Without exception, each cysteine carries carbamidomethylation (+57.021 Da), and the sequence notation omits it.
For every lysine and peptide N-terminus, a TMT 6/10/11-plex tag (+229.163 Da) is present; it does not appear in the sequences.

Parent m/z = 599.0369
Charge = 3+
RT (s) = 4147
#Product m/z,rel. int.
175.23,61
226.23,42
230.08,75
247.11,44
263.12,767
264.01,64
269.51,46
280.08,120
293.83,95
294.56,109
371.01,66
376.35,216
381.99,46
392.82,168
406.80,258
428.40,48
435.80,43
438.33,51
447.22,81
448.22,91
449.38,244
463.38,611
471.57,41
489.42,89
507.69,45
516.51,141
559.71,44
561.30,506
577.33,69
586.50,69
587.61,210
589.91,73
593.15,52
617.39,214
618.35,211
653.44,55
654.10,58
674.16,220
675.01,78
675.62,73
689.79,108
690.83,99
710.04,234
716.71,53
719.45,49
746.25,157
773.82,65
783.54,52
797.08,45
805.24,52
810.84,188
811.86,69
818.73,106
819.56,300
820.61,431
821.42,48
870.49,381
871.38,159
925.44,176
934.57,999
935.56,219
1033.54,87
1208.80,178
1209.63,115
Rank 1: KPGALPVAWLER (0.99)
Modified residues: only the fixed ones; Elemental formula: C79[13C]8H141N19[15N]2O19; Calculated monoisotopic mass: 1794.0922 Da; Precursor mass error: -1.8 ppm; Cleavages seen: 6 of 11; Organism: Mus musculus; Order taken from the database: P2-A4, P6-V7, A8-W9, L10-E11
Identified fragments:
175.23	y1
294.56	b1++
406.80	b4++
435.80	y7++
463.38	b5++
561.30	b7++
587.61	b1
593.15	prec-H2O+++
674.16	y5
675.01	y5 iso1
689.79	b9++
810.84	b11++
870.49	y7
871.38	y7 iso1
925.44	b5
1208.80	y11
1209.63	y11 iso1

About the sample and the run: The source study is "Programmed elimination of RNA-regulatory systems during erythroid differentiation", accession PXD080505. Organisms in this study: Homo sapiens and Mus musculus. The study asks how the CTLH (GID) ubiquitin ligase complex, directed by YPEL5, eliminates RNA-regulatory proteins during late erythropoiesis. These runs are the 12 basic reversed-phase fractions of one TMT-multiplexed proteomics experiment on sorted blood reticulocytes, apparently comparing mice deficient in UBE2H or MAEA (CTLH pathway components) with controls. Experimental condition: material: sorted blood reticulocytes; method: TMT multiplexed, SPS-MS3 with FAIMS; fraction: BPRP fraction 07. Peptides were produced with trypsin as the protease. The experiment used CID for fragmentation. MS2 resolution: low (0.5 m/z tolerance).